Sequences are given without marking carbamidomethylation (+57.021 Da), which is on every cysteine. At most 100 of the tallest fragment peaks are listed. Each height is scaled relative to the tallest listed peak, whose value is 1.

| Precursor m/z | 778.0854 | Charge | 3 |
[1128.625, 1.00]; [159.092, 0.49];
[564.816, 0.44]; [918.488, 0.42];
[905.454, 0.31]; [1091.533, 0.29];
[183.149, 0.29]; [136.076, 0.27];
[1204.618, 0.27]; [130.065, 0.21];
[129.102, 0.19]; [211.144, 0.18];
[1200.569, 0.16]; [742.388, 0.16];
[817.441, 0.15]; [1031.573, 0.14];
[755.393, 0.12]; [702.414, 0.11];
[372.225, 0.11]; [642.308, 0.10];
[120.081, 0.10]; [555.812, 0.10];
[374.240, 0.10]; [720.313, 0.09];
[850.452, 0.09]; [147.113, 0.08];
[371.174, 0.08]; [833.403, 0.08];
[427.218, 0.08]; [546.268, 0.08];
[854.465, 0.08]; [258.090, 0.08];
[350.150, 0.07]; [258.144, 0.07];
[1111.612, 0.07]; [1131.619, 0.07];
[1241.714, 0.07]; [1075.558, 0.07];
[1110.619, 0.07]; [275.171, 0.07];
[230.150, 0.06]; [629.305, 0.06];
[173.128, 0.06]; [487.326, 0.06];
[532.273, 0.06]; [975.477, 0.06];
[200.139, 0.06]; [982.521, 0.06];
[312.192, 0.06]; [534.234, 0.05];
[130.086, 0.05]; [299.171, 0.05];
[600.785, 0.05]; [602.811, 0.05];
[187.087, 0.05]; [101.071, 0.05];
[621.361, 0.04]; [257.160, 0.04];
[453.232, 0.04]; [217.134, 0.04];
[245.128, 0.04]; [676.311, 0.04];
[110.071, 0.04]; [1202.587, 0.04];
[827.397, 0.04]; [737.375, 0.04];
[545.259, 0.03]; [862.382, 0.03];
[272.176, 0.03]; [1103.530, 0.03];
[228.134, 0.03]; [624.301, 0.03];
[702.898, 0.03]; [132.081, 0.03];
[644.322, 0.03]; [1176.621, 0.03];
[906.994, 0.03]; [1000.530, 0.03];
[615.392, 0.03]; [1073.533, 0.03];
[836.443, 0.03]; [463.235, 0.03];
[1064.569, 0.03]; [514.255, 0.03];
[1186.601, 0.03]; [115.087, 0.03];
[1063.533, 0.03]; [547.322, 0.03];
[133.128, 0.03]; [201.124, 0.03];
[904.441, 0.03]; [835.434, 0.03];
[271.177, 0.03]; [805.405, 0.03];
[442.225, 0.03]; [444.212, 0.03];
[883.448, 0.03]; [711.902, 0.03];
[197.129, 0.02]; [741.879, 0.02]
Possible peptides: {"TKAAPCIYWLPLTDSQIVQK": "almost certain, 99%"}
PTMs: only the fixed ones; Formula: C107H170N26O30S; Precursor error: +2.0 ppm; Intensity explained: 74%; Backbone bonds with an ion: 15 of 19; Protein: Apoptotic chromatin condensation inducer in the nucleus (ACIN1, Q9UKV3); Organism: Homo sapiens; Precursor neutral mass: 2331.234 Da; Order not fixed by the main ion series: T1-K2, P5-C6, S15-Q16
Matched peaks: 1128.625 y10, 159.092 imm(W), 564.816 y10^2, 918.488 y8, 905.454 b8, 1091.533 b9, 183.149 LP-CO internal, 136.076 imm(Y), 1204.618 b10, 129.102 y1-H2O, 211.144 LP internal, 742.388 b7, 817.441 y7, 1031.573 y9, 702.414 y6, 372.225 b4, 642.308 PLTDSQ internal, 555.812 y10-H2O^2, 374.240 y3, 720.313 PCIYW internal, 147.113 y1, 371.174 PCI internal, 833.403 PCIYWL internal, 427.218 PLTD internal, 546.268 b9^2, 258.090 PC internal, 350.150 YW internal, 258.144 y2-NH3, 1241.714 y11, 1110.619 y10-H2O, 275.171 y2, 230.150 b2, 629.305 b6, 487.326 y4, 200.139 KA internal, 312.192 PLT internal, 534.234 PCIY internal, 130.086 y1-NH3, 602.811 b10^2, 101.071 imm(Q), 621.361 y11^2, 257.160 y2-H2O, 453.232 b8^2, 228.134 VQ internal, 1176.621 a10, 1073.533 b9-H2O, 463.235 IYW internal, 1186.601 b10-H2O, 1063.533 a9, 271.177 KAA internal, 444.212 DSQI internal

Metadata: The sample was obtained from Homo sapiens. The sample: extract: whole proteome; method: triplex SILAC (light/medium/heavy), basic reversed-phase fractionation, Q Exactive; silac mix: light DMSO, medium lenalidomide 1 uM, heavy lenalidomide 10 uM; fraction: 01. enzyme=trypsin. Fragmentation used: HCD.